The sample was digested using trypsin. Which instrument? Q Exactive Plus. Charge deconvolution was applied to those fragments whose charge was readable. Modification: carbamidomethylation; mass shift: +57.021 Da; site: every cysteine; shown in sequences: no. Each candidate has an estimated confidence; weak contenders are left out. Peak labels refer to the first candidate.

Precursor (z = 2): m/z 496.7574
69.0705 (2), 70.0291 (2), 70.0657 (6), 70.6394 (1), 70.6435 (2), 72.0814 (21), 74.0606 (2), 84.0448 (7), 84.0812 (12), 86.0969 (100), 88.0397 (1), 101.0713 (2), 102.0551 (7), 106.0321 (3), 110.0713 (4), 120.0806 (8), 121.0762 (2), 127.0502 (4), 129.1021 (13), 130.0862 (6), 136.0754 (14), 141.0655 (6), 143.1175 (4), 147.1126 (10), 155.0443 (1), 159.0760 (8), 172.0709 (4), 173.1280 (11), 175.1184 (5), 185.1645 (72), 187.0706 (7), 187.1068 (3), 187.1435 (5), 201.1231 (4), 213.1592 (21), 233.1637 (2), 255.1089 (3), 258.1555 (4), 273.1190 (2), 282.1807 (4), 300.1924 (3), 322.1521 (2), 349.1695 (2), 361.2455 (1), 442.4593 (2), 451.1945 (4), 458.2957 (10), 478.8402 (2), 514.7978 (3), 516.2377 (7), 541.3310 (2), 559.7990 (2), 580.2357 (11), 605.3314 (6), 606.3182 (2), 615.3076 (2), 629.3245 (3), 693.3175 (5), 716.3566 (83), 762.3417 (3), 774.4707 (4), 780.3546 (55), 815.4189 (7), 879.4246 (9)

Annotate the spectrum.
175.12 y(1)
322.15 y(2)
451.19 y(3)
580.24 y(4)
693.32 y(5)
780.35 y(6)
879.42 y(7)
213.16 b(2)
300.19 b(3)
258.16 y(2)-CH4SO
516.24 y(4)-CH4SO
629.32 y(5)-CH4SO
716.36 y(6)-CH4SO
762.34 y(6)-H2O
815.42 y(7)-CH4SO
282.18 b(3)-H2O
185.16 a(2)
173.13 internal-SL-CO
187.11 internal-VS
201.12 internal-SL
72.08 immonium V
84.04 immonium E-H2O
86.10 immonium L/I
102.06 immonium E

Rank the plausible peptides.
1) IVSLEEM[+15.9949]R | 0.99

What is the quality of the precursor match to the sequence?
The mass error is -0.6 ppm, as the calculated m/z is 496.7577.